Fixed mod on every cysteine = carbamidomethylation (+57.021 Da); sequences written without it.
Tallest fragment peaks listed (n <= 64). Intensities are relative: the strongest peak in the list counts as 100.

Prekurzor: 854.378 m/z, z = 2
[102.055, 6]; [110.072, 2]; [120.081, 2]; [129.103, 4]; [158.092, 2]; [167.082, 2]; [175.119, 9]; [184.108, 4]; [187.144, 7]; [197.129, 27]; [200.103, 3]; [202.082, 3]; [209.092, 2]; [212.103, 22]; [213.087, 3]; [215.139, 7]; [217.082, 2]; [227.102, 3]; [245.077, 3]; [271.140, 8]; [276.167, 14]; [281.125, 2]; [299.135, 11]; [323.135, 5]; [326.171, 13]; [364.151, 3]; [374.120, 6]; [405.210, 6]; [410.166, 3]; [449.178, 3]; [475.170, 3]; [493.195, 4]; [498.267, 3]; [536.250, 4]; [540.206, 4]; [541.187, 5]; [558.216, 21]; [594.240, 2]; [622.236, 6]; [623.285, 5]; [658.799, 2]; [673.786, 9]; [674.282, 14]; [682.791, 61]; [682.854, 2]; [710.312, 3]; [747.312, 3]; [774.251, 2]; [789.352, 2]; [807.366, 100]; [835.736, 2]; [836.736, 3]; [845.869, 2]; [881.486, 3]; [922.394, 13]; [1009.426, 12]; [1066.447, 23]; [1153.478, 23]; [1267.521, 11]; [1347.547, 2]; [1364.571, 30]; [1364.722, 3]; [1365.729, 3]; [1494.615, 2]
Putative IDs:
  LTEPNSGSDPSSMETR - 99%
Theoretical neutral mass: 1706.7417 Da
Cleavages seen: 14 of 15
Precursor neutral mass: 1706.741 Da
Fragment matches: 102.055 immonium E | 158.092 y1-NH3 | 175.119 y1 | 184.108 internal PN-CO | 187.144 a2 | 197.129 b2-H2O | 202.082 internal NS | 209.092 internal EP-H2O | 212.103 internal PN | 213.087 internal DP | 215.139 b2 | 227.102 internal EP | 276.167 y2 | 281.125 internal PNS-H2O | 299.135 internal PNS | 326.171 b3-H2O | 405.210 y3 | 536.250 y4 | 558.216 internal PNSGSD | 623.285 y5 | 673.786 y13-H2O++ | 674.282 y13-NH3++ | 682.791 y13++ | 710.312 y6 | 747.312 y14++ | 789.352 y7-H2O | 807.366 y7 | 845.869 prec-NH3++ | 922.394 y8 | 1009.426 y9 | 1066.447 y10 | 1153.478 y11 | 1267.521 y12 | 1347.547 y13-NH3 | 1364.571 y13

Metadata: Sampled organism(s): Homo sapiens. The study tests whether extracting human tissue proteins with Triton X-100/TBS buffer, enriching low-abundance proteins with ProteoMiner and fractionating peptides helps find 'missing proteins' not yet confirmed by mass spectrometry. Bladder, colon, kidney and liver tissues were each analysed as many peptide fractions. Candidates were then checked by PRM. Recorded for this sample: material: kidney tissue; method: LC-MS/MS, Q Exactive HF. Fragmented using HCD.